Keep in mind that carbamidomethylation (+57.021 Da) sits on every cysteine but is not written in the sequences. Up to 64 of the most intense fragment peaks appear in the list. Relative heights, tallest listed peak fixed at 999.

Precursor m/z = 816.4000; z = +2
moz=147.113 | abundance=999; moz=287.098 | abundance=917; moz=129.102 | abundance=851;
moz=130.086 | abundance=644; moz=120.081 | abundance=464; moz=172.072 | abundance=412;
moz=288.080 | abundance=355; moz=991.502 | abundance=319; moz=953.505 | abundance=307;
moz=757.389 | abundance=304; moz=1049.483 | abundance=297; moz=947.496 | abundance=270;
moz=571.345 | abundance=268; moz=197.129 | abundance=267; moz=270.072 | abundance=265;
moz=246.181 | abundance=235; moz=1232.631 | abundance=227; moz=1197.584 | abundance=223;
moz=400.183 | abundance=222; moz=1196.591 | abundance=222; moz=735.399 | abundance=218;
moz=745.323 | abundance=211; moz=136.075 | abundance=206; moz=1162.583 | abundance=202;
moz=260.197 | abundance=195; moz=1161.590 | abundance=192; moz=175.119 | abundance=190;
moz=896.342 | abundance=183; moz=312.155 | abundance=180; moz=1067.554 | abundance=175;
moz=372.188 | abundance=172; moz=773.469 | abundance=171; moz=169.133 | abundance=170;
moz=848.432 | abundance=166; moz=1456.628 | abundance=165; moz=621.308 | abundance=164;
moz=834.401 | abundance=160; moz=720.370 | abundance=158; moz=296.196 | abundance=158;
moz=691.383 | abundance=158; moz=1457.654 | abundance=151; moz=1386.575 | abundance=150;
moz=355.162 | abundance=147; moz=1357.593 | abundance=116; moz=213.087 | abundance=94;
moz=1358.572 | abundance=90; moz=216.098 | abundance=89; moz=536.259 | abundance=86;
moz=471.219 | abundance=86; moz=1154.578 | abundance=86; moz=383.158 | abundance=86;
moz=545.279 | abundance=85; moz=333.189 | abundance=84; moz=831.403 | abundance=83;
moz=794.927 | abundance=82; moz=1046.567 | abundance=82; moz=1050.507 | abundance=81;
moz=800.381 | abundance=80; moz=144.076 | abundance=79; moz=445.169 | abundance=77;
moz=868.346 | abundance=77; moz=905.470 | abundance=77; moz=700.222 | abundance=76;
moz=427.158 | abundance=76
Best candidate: [+43.0058]-QDLADVVQVCEGKK - 0.90
PTMs: carbamylation on the N-terminus; Formula: C67H114N20O25S; Theoretical neutral mass: 1630.7985 Da; Bond coverage: 10 of 13; Protein match: Cytoplasmic dynein 1 heavy chain 1 (DYNC1H1, Q14204); Measured neutral mass: 1630.785 Da
Fragment matches: 147.113 y1; 621.308 y5; 720.370 y6; 848.432 y7; 947.496 y8; 1046.567 y9; 1161.590 y10; 1232.631 y11; 172.072 b1; 287.098 b2; 400.183 b3; 471.219 b4; 129.102 y1-H2O; 130.086 y1-NH3; 831.403 y7-NH3; 270.072 b2-NH3; 383.158 b3-NH3; 144.076 a1; 372.188 a3

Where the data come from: Derived from Homo sapiens. Sample details: material: lung tissue; clinical group: lung squamous cell carcinoma tumor; method: label-free LC-MS/MS, Q Exactive, basic reversed-phase fractionation; fraction: bRPLC fraction 06. enzyme=trypsin. How were the ions fragmented? By HCD.